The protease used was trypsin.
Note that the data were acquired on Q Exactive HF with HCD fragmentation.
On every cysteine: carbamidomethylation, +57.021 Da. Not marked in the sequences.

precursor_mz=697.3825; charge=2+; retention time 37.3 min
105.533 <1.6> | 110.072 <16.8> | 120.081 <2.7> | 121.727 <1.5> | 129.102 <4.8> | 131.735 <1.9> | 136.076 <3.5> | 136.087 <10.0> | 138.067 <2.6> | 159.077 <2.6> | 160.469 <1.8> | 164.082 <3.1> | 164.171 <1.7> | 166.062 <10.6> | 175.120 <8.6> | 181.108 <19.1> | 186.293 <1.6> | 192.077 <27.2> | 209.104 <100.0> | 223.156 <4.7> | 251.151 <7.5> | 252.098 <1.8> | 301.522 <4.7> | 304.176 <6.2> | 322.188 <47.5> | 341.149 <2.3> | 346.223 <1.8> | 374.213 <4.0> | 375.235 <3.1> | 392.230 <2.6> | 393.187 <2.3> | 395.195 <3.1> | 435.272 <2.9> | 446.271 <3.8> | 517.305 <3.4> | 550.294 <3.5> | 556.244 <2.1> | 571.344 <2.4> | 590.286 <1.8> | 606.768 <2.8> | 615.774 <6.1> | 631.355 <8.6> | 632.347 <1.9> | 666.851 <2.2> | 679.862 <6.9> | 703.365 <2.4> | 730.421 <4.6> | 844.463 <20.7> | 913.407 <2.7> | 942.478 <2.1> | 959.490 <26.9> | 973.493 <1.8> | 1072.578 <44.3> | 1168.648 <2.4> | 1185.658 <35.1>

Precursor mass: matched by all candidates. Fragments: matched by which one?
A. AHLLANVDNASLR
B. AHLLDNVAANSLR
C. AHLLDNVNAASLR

Answer: C (AHLLDNVNAASLR). Matched ions (b and y): 9 for A, 12 for B and 14 for C.

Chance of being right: 99%
Explained peaks: 110.072 = imm H, 159.077 = internal AS, 175.120 = y1, 181.108 = a2, 209.104 = b2, 223.156 = internal HL-CO, 251.151 = internal HL, 304.176 = b3-H2O, 322.188 = b3, 375.235 = y3, 435.272 = b4, 446.271 = y4, 517.305 = y5, 550.294 = b5, 631.355 = y6, 730.421 = y7, 844.463 = y8, 959.490 = y9, 1072.578 = y10, 1185.658 = y11